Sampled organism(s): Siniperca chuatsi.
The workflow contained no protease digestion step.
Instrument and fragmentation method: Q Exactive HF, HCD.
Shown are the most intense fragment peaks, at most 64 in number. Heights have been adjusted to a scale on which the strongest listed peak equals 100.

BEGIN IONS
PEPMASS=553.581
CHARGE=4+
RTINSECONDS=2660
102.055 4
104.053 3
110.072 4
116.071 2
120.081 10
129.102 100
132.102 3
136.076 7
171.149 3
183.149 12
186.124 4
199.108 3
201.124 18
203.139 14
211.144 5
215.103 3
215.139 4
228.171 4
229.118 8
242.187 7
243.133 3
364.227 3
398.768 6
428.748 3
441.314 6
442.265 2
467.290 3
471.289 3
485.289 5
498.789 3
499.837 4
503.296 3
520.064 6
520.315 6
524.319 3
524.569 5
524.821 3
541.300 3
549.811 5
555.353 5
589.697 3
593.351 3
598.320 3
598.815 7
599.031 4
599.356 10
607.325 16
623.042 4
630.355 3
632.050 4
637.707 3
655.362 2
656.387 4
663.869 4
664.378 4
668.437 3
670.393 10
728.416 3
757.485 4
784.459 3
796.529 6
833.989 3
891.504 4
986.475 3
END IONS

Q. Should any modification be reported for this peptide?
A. No, there is none to report.

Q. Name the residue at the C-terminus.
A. Alanine (A).

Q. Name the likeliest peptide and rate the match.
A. KVGKADKEIEDLKIKVVDLA
Confidence in the match: 0.99
Runners-up: -

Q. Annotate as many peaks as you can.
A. b(11)++ 607.325, y(2)+ 203.139, b(18)+++ 670.393, b(6)+ 599.356, b(11)-NH3++ 598.815, b(9)++ 485.289, b(2)-NH3+ 211.144, b(10)++ 549.811, b(17)+++ 632.050, imm(E) 102.055, y(9)++ 499.837, b(2)+ 228.171, y(7)+ 757.485, y(16)-NH3++ 891.504, b(12)++ 663.869, b(16)+++ 599.031, b(14)++ 784.459, b(8)++ 428.748, b(10)-NH3++ 541.300, b(11)-H2O++ 598.320, b(7)++ 364.227, int KVVD 442.265, b(12)-NH3++ 655.362

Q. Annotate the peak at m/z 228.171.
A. What appears at m/z 228.171 is b(2)+, namely the first 2 residues (KV), charge 1+.

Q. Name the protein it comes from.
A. Troponin I (B9VJM2), residues 81 to 100.